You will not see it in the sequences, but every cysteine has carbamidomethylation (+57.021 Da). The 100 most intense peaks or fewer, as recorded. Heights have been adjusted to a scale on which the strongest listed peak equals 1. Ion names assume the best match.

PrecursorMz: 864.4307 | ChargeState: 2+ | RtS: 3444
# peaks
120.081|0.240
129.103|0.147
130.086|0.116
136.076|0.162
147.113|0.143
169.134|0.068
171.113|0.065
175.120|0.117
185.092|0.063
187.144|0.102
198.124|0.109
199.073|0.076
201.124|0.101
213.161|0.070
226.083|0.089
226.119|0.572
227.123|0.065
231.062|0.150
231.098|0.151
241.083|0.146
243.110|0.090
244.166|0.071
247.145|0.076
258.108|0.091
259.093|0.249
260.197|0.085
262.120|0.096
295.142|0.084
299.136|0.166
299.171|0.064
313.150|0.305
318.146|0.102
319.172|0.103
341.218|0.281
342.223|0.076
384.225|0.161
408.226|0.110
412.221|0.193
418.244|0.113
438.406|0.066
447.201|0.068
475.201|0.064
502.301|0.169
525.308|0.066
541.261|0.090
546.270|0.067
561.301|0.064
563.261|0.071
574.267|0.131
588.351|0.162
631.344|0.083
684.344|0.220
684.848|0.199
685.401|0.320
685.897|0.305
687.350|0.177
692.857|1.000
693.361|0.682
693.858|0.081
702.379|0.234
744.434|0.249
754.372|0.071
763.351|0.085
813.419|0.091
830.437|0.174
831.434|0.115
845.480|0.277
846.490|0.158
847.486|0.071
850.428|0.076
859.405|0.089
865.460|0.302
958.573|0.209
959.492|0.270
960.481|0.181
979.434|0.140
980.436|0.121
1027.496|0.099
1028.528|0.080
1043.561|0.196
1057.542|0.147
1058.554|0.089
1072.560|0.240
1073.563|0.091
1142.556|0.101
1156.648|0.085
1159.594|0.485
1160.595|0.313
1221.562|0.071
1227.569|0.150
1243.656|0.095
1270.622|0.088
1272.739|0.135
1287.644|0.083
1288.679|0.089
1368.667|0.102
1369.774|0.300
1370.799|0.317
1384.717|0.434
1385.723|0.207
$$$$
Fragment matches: 147.113 y1 +K | 260.197 y2 +L | 502.301 y4 +NQ | 631.344 y5 +E | 702.379 y6 +A | 830.437 y7 +Q | 959.492 y8 +E | 1072.560 y9 +L | 1159.594 y10 +S | 1287.644 y11 +Q | 1384.717 y12 +P | 692.857 y12^2 | 231.062 b2 +DD | 129.103 y1-H2O | 130.086 y1-NH3 | 813.419 y7-NH3 | 1142.556 y10-NH3 | 1270.622 y11-NH3 | 684.344 y12-NH3^2 | 295.142 internal-PQS-H2O | 313.150 internal-PQS | 684.848 y12-NH3^2 M+1 | 693.361 y12^2 M+1 | 693.858 y12^2 M+2 | 831.434 y7 M+1 | 1073.563 y9 M+1 | 1160.595 y10 M+1 | 1385.723 y12 M+1
Top candidate: DDIPQSLEQAENQLK
Confidence: 99%
PTMs: none | Chemical formula: C72H118N20O29 | Intensity explained: 39% | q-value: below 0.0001 | Stretches of unproven order: N12-Q13
Probable co-eluting peptide: EEVPSGGILTGVGIVSGR, 2+, precursor 863.97. Ions: 175.120 y1 | 259.093 b2 | 319.172 y3 | 418.244 y4 | 588.351 y6 | 744.434 y8 | 845.480 y9 | 958.573 y10 | 1369.774 y15

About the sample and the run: The sample was digested using trypsin. For these spectra the fragmentation method was HCD.